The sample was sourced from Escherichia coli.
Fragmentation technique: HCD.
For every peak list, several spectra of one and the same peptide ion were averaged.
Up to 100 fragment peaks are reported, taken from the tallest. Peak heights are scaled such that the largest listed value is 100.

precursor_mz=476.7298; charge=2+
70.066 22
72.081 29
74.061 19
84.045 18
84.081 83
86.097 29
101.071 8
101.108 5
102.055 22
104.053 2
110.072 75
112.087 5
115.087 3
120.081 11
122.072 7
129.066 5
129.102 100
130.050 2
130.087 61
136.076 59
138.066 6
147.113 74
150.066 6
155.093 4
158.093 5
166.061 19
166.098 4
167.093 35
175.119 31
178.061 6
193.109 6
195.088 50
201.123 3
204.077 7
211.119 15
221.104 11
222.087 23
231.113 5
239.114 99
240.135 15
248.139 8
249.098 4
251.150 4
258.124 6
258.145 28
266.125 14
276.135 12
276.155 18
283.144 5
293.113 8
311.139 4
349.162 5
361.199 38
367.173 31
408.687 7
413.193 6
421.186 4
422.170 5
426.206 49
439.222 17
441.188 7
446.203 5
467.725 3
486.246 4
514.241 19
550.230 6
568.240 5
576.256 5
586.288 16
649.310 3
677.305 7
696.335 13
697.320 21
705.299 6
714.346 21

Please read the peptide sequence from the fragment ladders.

The neutral mass of the precursor (m/z 476.7298, 2+) is 951.445 Da.

y series, C-terminal residue first, counted from water plus a proton (19.018):
y1 147.113: +128.095 = K
y2 276.155: +129.042 = E
y3 439.222: +163.067 = Y
y4 586.288: +147.066 = F
y5 714.346: +128.058 = Q
Delta (MH+ - last y): 238.11 = a gap, perhaps H + T

Start at 1.007 (a proton) and follow the b series from the N-terminus:
b2 239.114: +238.107 = a gap, perhaps H + T
b3 367.173: +128.059 = Q
b4 514.241: +147.068 = F
b5 677.305: +163.064 = Y
Remaining mass between the last b ion and MH+ - H2O: 257.14 = a gap, perhaps E + K, or R + T

Partial sequence: [238.107]QFYEK.

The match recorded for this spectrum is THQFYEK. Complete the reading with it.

- TH: calculated 238.107, observed 238.107
Calculated mass 951.445 Da; observed 951.445 Da.

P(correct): 99%
Interpreted peaks: 129.10 [y1-H2O]; 239.11 [b2]; 84.08 [immonium K-NH3]; 110.07 [immonium H]; 147.11 [y1]; 130.09 [y1-NH3]; 136.08 [immonium Y]; 426.21 [y6++]; 367.17 [b3]; 258.15 [y2-H2O]; 102.06 [immonium E]; 697.32 [y5-NH3]; 714.35 [y5]; 514.24 [b4]; 74.06 [a1]; 84.05 [immonium E-H2O]; 276.16 [y2]; 439.22 [y3]; 586.29 [y4]; 211.12 [a2]; 266.13 [internal HQ]; 696.34 [y5-H2O]; 276.14 [internal QF]; 221.10 [b2-H2O]; 120.08 [immonium F]; 293.11 [internal YE]; 101.07 [immonium Q]; 248.14 [internal QF-CO]; 677.31 [b5]; 413.19 [internal HQF]; 349.16 [b3-H2O]; 283.14 [internal FY-CO]; 568.24 [internal QFYE]; 576.26 [internal HQFY]; 101.11 [immonium K]; 311.14 [internal FY]; 486.25 [a4]; 467.73 [parent-H2O++]; 649.31 [a5]